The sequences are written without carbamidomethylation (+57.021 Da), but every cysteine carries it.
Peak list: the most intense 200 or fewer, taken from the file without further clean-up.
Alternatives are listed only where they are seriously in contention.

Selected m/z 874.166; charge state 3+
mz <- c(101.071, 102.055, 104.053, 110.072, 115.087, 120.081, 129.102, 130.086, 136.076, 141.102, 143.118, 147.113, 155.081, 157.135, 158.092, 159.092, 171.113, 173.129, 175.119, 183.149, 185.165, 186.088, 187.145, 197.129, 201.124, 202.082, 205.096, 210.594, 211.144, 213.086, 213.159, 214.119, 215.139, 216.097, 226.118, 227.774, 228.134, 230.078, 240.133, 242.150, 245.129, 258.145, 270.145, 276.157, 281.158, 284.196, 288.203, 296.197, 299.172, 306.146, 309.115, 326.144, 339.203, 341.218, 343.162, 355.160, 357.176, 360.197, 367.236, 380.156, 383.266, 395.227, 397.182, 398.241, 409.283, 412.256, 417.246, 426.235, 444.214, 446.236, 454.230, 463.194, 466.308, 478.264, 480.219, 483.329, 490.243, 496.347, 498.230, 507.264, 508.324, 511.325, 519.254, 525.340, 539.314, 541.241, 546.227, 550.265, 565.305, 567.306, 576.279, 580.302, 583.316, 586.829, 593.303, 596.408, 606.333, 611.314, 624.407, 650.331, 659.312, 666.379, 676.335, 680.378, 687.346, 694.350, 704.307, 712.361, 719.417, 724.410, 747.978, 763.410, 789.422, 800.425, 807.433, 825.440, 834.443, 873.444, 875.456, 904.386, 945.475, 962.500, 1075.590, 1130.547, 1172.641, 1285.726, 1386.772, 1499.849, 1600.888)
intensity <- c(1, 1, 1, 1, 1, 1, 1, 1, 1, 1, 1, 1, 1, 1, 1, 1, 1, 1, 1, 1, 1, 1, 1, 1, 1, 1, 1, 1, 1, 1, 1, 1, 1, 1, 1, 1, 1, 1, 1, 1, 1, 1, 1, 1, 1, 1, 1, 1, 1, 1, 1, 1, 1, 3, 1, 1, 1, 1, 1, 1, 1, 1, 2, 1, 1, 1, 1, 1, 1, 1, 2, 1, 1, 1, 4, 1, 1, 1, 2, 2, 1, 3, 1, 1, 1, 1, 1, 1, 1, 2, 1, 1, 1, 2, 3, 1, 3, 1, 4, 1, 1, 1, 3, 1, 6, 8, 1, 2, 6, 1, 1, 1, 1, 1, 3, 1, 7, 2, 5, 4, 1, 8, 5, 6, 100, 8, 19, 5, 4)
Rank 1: LVQIGIPGGNATITLPLQDIVFGQR 0.99
Modified residues: none
Formula: C119H198N32O34
Calculated mass: 2619.4748 Da
Explained intensity: 73%
Bond coverage: 17 of 24
Protein match: Alcohol dehydrogenase-like C-terminal domain-containing protein (PPAR00522_LOCUS15429, A0A7S0V6N0)
Precursor neutral mass: 2619.476 Da
What each peak is: 1172.641 is y10; 1386.772 is y12; 962.500 is y8; 1285.726 is y11; 834.443 is y7; 719.417 is y6; 1075.590 is y9; 1499.849 is y13; 1600.888 is y14; 624.407 is b6; 511.325 is b5; 341.218 is b3; 606.333 is y5; 507.264 is y4; 586.829 is y10 2+; 498.230 is int. PGGNAT; 454.230 is int. PLQD; 397.182 is int. PGGNA; 945.475 is y8-NH3; 412.256 is int. QIGI; 666.379 is int. PLQDIV; 596.408 is a6; 339.203 is int. PLQ; 326.144 is int. PGGN; 360.197 is y3; 284.196 is int. IGI; 213.159 is b2; 183.149 is int. IP-CO; 483.329 is a5; 490.243 is y4-NH3; 398.241 is int. VQIG; 299.172 is int. QIG; 185.165 is a2; 242.150 is int. QI; 175.119 is y1; 211.144 is int. IP; 357.176 is int. LQD; 120.081 is immonium F; 417.246 is int. IVFG; 101.071 is immonium Q; 228.134 is int. VQ; 197.129 is int. TI-H2O; 215.139 is int. TI; 187.145 is int. TI-CO; 143.118 is int. IG-CO; 155.081 is int. PG; 171.113 is int. IG; 205.096 is int. FG; 158.092 is y1-NH3; 186.088 is int. NA

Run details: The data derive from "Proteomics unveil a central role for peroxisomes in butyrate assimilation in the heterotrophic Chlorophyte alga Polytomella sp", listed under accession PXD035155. The sample was prepared from Polytomella sp. SAG 198.80. Experimental condition: strain: SAG 198.80; material: cells; medium: HBP medium with butyrate (1 gC/L); time: exponential growth phase. Digestion: trypsin. The measurements were made on Q Exactive HF.